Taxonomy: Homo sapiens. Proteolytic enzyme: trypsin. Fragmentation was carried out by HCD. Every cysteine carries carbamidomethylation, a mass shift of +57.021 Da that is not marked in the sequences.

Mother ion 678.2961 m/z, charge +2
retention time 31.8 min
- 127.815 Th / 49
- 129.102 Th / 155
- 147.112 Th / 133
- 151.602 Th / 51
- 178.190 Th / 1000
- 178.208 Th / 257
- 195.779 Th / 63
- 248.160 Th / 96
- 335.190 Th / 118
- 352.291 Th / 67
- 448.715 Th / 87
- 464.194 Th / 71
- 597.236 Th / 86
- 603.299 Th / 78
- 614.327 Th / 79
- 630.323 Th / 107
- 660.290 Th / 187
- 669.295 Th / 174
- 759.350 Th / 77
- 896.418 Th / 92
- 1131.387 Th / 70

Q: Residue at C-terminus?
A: K, lysine.

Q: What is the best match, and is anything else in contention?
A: GSEADHEGTHSTK (99%)

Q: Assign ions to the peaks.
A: {"y1": 147.112, "y2": 248.160, "y3": 335.190, "y6": 630.323, "y7": 759.350, "y8": 896.418, "y8^2": 448.715, "b6": 597.236, "y1-H2O": 129.102, "precursor-H2O^2": 669.295}

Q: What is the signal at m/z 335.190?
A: m/z 335.190 is assigned as y3, that is, the last 3 residues (STK), charge 1+.

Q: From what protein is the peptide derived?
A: Fibrinogen alpha chain (FGA, P02671), residues 608 to 620.

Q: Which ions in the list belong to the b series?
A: b6.

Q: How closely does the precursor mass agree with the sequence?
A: The error is +2.0 ppm, given a calculated m/z of 678.2947.